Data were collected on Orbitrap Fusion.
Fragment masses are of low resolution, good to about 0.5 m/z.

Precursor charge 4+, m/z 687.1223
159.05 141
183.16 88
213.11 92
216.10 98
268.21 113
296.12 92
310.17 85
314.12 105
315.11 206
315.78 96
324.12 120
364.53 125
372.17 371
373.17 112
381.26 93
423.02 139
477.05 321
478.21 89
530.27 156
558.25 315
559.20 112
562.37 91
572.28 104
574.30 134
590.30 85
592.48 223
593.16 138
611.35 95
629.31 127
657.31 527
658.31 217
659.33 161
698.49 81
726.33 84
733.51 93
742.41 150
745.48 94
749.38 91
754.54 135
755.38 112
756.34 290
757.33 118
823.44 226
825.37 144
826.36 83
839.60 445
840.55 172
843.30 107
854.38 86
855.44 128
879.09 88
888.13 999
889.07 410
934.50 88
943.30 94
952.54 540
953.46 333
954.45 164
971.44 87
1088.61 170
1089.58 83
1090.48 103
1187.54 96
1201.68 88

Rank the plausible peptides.
YAHWVVSQPPDTYLK[+8.0142]PLMTELLK[+8.0142]
Estimated probability: 0.99

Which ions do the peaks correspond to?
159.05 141 W immonium
183.16 88 ?
213.11 92 ?
216.10 98 ?
268.21 113 y(2)
296.12 92 ?
310.17 85 ?
314.12 105 ?
315.11 206 ?
315.78 96 ?
324.12 120 ?
364.53 125 ?
372.17 371 b(3)
373.17 112 b(3) 13C
381.26 93 y(3)
423.02 139 ?
477.05 321 y(8)++
478.21 89 ?
530.27 156 a(4)
558.25 315 b(4)
559.20 112 b(4) 13C
562.37 91 ?
572.28 104 ?
574.30 134 ?
590.30 85 ?
592.48 223 ?
593.16 138 ?
611.35 95 y(5)
629.31 127 a(5) or y(16)-H2O+++
657.31 527 b(5)
658.31 217 b(5) 13C
659.33 161 ?
698.49 81 ?
726.33 84 ?
733.51 93 y(12)++
742.41 150 y(6)
745.48 94 ?
749.38 91 ?
754.54 135 ?
755.38 112 ?
756.34 290 b(6)
757.33 118 b(6) 13C
823.44 226 ?
825.37 144 b(7)-H2O
826.36 83 b(7)-H2O 13C
839.60 445 y(14)++
840.55 172 ?
843.30 107 b(7)
854.38 86 ?
855.44 128 y(7)
879.09 88 y(15)-H2O++
888.13 999 y(15)++
889.07 410 ?
934.50 88 y(8)-H2O
943.30 94 ?
952.54 540 y(8)
953.46 333 y(8) 13C
954.45 164 ?
971.44 87 b(8)
1088.61 170 y(9)
1089.58 83 y(9) 13C
1090.48 103 ?
1187.54 96 y(20)++
1201.68 88 y(10)

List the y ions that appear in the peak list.
y2, y3, y5, y6, y7, y8, y9, y10, y12, y14, y15 and y20.

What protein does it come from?
Transportin-1 (TNPO1, Q92973), residues 473 to 495.